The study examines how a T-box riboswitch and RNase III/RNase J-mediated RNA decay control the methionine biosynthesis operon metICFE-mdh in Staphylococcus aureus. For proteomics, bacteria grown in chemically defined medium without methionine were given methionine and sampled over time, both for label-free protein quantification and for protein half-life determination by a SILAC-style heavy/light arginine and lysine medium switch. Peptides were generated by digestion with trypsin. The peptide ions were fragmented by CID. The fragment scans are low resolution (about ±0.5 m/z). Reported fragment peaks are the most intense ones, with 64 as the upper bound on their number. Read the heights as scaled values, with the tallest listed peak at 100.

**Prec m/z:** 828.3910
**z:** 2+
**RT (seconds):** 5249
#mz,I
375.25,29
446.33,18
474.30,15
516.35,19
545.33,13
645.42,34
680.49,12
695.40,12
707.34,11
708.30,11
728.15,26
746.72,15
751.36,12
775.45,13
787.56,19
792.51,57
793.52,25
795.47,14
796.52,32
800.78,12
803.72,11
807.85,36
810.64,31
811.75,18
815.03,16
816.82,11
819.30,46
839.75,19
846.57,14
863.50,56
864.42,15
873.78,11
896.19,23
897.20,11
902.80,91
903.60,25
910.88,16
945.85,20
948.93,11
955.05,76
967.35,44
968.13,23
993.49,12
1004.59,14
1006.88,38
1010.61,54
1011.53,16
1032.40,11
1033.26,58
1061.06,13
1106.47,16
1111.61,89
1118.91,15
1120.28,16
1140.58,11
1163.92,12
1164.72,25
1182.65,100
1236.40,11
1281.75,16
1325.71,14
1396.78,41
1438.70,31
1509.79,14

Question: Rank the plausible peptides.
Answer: VC(cam)DVATM(ox)AFENAIAK (0.99)

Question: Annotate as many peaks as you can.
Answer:
y11	1182.65
y10	1111.61
y7	792.51
y8	863.50
y9	1010.61
p-H2O++	819.30
y13	1396.78
y6	645.42
b13	1438.70
b3	375.25
y7 isotope	793.52
y5	516.35
a4	446.33
y12	1281.75
b4	474.30
b12	1325.71
b14	1509.79
y7-NH3 or b7-H2O	775.45
b5	545.33
b9-H2O	993.49
b10	1140.58

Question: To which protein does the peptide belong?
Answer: Methionine aminopeptidase (map, P0A078), residues 122 to 136.

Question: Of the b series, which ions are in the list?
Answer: b3, b4, b5, b10, b12, b13 and b14.

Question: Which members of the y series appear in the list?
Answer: y5, y6, y7, y8, y9, y10, y11, y12 and y13.

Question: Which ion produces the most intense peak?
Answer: m/z 1182.65 is identified as y11, representing the last 11 residues (ATMAFENAIAK), charge 1+.